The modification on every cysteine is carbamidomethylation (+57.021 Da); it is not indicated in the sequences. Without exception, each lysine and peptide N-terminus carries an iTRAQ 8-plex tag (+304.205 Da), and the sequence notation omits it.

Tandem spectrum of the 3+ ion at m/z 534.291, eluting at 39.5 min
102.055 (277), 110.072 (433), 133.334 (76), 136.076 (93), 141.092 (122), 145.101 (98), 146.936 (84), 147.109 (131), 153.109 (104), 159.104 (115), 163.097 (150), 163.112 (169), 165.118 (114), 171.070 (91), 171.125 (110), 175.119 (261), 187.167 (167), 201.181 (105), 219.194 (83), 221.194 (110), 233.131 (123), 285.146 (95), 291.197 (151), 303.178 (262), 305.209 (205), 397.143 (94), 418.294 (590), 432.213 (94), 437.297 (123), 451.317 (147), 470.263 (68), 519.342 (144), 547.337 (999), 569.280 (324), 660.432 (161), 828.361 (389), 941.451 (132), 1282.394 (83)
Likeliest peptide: LEILSGDHEQR (confidence 0.99)
Modified residues: only the fixed ones; Monoisotopic mass: 1599.8523 Da; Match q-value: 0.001; Precursor neutral mass: 1599.851 Da
Assignments:
102.055 277 Imm-E
110.072 433 Imm-H
133.334 76 n/a
136.076 93 n/a
141.092 122 n/a
145.101 98 n/a
146.936 84 n/a
147.109 131 n/a
153.109 104 n/a
159.104 115 n/a
163.097 150 n/a
163.112 169 n/a
165.118 114 n/a
171.070 91 n/a
171.125 110 n/a
175.119 261 y1
187.167 167 n/a
201.181 105 n/a
219.194 83 n/a
221.194 110 n/a
233.131 123 n/a
285.146 95 y4++
291.197 151 n/a
303.178 262 y2
305.209 205 n/a
397.143 94 n/a
418.294 590 b1
432.213 94 y3
437.297 123 n/a
451.317 147 n/a
470.263 68 n/a
519.342 144 a2
547.337 999 b2
569.280 324 y4
660.432 161 b3
828.361 389 y7
941.451 132 y8
1282.394 83 n/a

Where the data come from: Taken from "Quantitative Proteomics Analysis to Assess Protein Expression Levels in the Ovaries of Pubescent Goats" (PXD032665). Species sampled: Capra hircus. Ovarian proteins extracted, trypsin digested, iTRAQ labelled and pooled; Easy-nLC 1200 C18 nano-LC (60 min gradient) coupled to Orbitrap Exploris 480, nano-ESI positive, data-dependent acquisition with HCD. Recorded for this sample: strain: Anhui white goat; material: ovary; itraq mix: prepubertal and pubertal ovaries. The proteins had been digested by trypsin.